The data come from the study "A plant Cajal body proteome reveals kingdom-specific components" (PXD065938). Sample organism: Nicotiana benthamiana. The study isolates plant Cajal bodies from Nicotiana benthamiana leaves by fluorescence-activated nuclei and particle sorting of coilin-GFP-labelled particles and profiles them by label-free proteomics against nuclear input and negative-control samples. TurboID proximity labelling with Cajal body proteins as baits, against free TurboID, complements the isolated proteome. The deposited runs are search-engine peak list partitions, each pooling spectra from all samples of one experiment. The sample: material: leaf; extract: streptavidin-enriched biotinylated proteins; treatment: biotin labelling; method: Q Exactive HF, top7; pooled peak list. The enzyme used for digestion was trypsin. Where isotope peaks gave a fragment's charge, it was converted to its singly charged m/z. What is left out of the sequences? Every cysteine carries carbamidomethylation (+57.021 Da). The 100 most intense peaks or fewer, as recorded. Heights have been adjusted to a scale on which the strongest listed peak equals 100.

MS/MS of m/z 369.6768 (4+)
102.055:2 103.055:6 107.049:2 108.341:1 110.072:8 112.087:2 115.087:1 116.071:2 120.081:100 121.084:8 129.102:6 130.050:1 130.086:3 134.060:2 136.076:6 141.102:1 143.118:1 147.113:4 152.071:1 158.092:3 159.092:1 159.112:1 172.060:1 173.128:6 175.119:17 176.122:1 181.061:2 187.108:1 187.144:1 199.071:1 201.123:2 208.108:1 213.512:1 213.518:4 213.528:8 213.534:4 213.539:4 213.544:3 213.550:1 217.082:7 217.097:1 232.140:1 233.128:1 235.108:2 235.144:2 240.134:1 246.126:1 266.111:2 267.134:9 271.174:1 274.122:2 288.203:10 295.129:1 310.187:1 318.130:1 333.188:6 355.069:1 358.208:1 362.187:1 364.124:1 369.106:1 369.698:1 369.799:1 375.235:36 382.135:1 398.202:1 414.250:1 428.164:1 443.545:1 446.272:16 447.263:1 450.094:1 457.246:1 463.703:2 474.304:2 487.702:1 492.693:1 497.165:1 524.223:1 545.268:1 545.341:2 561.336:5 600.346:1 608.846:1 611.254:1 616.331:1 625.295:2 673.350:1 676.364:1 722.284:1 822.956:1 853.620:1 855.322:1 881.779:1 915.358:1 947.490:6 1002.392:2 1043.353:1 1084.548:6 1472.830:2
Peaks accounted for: 175.119 -> y1, 288.203 -> y2, 375.235 -> y3, 474.304 -> y4, 561.336 -> y5, 676.364 -> y6, 947.490 -> y8, 1084.548 -> y9, 362.187 -> y9^3+, 443.545 -> y11^3+, 915.358 -> b7, 1002.392 -> b8, 158.092 -> y1-NH3, 271.174 -> y2-NH3, 358.208 -> y3-NH3, 492.693 -> b8-H2O^2+, 235.108 -> a2, 159.112 -> SV-CO internal, 173.128 -> SL-CO internal, 187.108 -> SV internal, 201.123 -> SL internal, 364.124 -> DEH-H2O internal, 382.135 -> DEH internal, 497.165 -> DEHD internal, 524.223 -> HDRD internal, 102.055 -> Imm-E, 110.072 -> Imm-H, 112.087 -> Imm-R-NH3, 120.081 -> Imm-F, 121.084 -> Imm-F iso1, 176.122 -> y1 iso1
Interpretation: FDEHDRDSVSLR (prob. 99%)
Elemental formula: C61H94N20O23 | Monoisotopic mass: 1474.6801 Da | Precursor mass error: -1.3 ppm | Bond coverage: 9 of 11 | Precursor neutral mass: 1474.678 Da | Order not shown by the fragments: D2-E3, D5-R6